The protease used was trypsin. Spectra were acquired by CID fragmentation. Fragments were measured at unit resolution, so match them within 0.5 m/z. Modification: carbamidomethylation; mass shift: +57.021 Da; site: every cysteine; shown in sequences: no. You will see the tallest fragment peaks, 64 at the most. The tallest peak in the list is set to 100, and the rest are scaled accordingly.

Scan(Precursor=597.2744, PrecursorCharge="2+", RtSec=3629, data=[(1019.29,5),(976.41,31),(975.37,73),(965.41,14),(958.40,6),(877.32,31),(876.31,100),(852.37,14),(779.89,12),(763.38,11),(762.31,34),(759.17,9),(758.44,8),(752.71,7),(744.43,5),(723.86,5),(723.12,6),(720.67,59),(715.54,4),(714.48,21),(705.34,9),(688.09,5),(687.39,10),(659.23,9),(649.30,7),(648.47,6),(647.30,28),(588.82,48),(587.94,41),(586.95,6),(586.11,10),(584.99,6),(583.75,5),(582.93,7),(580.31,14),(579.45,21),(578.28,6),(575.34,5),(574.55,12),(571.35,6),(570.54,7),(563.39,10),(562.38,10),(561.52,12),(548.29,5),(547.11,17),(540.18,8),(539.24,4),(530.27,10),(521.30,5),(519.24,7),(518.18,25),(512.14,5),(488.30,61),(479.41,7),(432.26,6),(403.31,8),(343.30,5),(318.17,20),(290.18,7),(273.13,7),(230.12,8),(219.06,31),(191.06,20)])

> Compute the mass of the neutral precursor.
(m/z − 1.00728) × 2 = 1192.534 Da.

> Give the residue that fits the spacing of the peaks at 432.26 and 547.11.
Gap: 114.85 | Match: aspartate (D) | Residue mass: 115.03

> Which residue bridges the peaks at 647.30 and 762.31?
Subtraction gives 115.01, which matches the residue mass of aspartate (D) (115.03).

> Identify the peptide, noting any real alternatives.
AFVNDEDLDR 99%

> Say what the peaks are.
- 403.31: y3
- 518.18: y4
- 647.30: y5
- 762.31: y6
- 876.31: y7
- 975.37: y8
- 488.30: y8^2
- 219.06: b2
- 318.17: b3
- 432.26: b4
- 547.11: b5
- 1019.29: b9
- 273.13: y2-NH3
- 958.40: y8-NH3
- 530.27: b5-NH3
- 659.23: b6-NH3
- 191.06: a2
- 587.94: parent-H2O^2
- 548.29: b5 M+1
- 648.47: y5 M+1
- 763.38: y6 M+1
- 877.32: y7 M+1
- 976.41: y8 M+1

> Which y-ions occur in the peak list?
y3, y4, y5, y6, y7 and y8.

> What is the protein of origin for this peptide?
Uncharacterized protein (A0A8W8MC12), residues 547 to 556; it is shared, with other genes numbering 9.